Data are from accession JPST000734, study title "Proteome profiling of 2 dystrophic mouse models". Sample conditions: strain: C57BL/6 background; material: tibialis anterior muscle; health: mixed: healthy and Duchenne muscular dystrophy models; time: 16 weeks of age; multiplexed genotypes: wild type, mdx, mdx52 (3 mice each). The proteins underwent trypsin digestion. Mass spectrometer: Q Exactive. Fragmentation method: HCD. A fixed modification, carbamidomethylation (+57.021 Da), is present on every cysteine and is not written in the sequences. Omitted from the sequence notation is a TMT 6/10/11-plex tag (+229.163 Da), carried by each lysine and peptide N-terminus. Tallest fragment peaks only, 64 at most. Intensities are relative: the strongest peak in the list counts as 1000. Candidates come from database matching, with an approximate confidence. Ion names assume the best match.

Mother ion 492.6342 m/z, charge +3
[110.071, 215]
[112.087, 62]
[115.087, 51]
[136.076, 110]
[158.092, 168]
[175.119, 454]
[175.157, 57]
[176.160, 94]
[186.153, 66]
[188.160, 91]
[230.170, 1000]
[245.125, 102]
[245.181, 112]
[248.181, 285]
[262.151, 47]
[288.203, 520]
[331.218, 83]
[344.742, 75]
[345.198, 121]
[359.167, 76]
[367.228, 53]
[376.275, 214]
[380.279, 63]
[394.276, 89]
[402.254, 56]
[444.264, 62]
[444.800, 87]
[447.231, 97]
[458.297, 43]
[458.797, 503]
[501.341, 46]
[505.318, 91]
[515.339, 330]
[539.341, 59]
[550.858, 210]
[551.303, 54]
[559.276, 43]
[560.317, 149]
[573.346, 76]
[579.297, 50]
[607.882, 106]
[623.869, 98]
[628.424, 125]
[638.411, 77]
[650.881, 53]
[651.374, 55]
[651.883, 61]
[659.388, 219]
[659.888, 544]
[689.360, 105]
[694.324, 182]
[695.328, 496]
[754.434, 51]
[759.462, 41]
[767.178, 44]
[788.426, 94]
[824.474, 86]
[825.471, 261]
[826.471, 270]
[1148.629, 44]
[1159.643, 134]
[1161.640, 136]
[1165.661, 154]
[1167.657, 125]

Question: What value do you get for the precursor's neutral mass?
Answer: 1474.881 Da, which is the difference m/z − 1.00728 multiplied by 3.

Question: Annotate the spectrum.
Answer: 112.087: immonium R-NH3, 158.092: y(1)-NH3, 175.119: y(1), 230.170: whole tag, 245.125: y(2)-NH3, 262.151: y(2), 331.218: b(1), 344.742: b(2)++, 359.167: y(3)-NH3, 394.276: b(3)++, 447.231: y(4), 458.797: b(4)++, 515.339: b(5)++, 550.858: b(6)++, 560.317: y(5), 573.346: y(8)++, 607.882: b(7)++, 689.360: y(6), 788.426: y(7)

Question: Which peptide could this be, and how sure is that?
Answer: TKVEIANSR, probability 99%

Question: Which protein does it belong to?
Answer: Junctophilin-1 (Jph1, Q9ET80), residues 372 to 380.

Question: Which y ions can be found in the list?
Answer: y1, y2, y4, y5, y6, y7 and y8.

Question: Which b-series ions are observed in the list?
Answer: b1, b2, b3, b4, b5, b6 and b7.

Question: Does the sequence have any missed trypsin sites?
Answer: Number missed: 1, directly after K2.